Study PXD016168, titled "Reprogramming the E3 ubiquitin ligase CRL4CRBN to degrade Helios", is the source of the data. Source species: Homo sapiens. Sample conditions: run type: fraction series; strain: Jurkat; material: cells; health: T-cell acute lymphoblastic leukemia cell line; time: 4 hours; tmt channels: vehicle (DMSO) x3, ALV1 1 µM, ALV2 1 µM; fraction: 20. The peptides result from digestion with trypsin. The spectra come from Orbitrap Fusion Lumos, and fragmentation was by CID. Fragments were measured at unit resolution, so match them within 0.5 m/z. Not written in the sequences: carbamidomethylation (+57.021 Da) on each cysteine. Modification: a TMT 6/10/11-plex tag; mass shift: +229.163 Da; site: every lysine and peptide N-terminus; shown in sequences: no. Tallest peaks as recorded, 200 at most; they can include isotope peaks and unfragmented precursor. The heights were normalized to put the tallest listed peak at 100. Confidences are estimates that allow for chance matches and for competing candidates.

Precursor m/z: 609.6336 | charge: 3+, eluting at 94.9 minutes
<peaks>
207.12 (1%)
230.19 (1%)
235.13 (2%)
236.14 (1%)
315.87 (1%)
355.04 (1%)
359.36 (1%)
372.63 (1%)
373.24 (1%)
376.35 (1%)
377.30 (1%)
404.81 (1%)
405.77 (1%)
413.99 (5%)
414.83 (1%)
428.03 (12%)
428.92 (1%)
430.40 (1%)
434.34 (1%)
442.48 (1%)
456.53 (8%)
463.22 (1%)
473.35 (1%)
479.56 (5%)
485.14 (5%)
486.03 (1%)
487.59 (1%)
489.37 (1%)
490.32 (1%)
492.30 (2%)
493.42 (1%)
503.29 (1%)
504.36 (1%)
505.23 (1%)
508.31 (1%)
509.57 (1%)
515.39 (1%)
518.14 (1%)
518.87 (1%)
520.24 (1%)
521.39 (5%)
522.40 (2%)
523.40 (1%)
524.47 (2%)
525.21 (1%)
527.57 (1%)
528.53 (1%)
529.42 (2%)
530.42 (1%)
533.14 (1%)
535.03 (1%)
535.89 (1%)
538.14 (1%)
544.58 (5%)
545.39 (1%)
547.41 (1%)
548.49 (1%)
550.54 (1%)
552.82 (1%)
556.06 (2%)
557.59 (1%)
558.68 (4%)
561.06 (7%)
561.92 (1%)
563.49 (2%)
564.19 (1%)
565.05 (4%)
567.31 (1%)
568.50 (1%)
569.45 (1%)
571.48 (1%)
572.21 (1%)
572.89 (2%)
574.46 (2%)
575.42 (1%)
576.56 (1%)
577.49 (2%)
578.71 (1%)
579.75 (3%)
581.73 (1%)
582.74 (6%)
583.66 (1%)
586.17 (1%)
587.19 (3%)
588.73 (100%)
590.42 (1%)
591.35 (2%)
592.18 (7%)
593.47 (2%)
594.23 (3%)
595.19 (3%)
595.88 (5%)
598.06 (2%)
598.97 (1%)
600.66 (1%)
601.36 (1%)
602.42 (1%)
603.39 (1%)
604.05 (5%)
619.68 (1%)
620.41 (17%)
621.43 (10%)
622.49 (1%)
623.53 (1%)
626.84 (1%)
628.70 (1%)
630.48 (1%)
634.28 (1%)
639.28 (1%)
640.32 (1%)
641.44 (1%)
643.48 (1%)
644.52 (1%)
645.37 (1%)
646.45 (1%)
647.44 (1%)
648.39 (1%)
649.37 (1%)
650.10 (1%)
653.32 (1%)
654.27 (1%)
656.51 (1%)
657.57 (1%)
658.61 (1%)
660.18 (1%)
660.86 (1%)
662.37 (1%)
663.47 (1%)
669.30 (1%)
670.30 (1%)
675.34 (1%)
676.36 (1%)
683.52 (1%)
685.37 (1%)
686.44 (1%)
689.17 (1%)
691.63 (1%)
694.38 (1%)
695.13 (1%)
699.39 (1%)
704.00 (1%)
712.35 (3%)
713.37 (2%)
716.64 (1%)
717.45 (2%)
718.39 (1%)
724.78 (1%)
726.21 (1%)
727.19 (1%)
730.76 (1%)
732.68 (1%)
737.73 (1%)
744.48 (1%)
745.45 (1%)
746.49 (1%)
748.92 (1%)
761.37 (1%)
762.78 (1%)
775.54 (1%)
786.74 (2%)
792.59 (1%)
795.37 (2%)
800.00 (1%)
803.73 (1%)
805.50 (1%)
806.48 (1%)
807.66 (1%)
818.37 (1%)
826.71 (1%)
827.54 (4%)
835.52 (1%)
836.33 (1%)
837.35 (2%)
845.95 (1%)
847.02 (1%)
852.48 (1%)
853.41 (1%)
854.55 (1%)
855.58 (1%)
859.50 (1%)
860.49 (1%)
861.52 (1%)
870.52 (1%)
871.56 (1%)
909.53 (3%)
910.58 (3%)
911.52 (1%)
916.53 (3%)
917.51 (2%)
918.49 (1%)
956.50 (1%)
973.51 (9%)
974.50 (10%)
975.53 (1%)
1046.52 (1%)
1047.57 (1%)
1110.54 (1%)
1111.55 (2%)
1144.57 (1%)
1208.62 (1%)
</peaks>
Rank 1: FGSVPHGGFGM(ox)GFER - firm
Formula: C80[13C]4H120N21[15N]O22S; Calculated mass: 1825.8773 Da; Share of listed intensity explained: 18%; Bond coverage: 7 of 14; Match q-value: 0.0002; Protein: Asparaginyl-tRNA synthetase (NARS2, Q96I59); Organism: Homo sapiens; Precursor neutral mass: 1825.879 Da
Assigned peaks: y6 = 712.35, y8 = 916.53, y9 = 973.51, b3 = 521.39, b4 = 620.41, b6²⁺ = 428.03, b7²⁺ = 456.53, b8²⁺ = 485.14, b9²⁺ = 558.68, b10²⁺ = 587.19, b3 iso1 = 522.40